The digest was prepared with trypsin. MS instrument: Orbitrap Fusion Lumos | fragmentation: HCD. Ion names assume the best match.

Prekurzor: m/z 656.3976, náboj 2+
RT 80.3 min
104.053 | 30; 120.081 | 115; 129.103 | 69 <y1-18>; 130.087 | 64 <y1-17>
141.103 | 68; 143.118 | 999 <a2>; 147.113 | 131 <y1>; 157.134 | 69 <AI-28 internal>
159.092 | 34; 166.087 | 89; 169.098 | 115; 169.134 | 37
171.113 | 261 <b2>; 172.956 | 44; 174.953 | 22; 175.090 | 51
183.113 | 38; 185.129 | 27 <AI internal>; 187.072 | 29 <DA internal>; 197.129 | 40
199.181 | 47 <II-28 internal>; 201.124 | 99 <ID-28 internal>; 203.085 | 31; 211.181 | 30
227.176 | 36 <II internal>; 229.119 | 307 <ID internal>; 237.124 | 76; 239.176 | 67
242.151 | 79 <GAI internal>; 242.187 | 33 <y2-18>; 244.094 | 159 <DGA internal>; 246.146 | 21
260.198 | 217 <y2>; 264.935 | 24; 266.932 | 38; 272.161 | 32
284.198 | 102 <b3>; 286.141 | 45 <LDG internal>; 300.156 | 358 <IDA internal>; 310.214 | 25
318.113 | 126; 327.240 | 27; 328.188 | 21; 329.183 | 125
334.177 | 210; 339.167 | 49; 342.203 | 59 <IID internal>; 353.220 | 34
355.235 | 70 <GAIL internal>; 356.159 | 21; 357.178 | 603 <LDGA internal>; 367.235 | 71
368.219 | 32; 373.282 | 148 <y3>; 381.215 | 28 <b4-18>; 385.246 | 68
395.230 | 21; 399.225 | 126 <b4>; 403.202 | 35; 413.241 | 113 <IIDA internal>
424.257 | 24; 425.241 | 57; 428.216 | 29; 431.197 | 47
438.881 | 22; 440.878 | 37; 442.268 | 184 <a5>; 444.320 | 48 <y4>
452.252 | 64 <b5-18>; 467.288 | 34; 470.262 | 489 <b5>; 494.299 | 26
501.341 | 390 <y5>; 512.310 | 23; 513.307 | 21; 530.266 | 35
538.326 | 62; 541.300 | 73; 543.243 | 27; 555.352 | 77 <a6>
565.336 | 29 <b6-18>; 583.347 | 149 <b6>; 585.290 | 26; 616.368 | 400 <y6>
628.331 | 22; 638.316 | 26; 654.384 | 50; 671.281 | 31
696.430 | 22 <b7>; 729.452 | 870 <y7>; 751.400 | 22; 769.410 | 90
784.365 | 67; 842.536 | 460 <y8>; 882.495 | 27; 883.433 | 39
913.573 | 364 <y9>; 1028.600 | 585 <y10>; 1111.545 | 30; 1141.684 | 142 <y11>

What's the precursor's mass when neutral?
1310.781 Da, which is the difference m/z − 1.00728 multiplied by 2.

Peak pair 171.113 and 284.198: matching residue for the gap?
The difference is 113.085, which corresponds to leucine or isoleucine (L/I), residue mass 113.084.

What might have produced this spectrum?
GIIDAILDGAILK (near certain, 99%)

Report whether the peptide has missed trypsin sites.
It has none.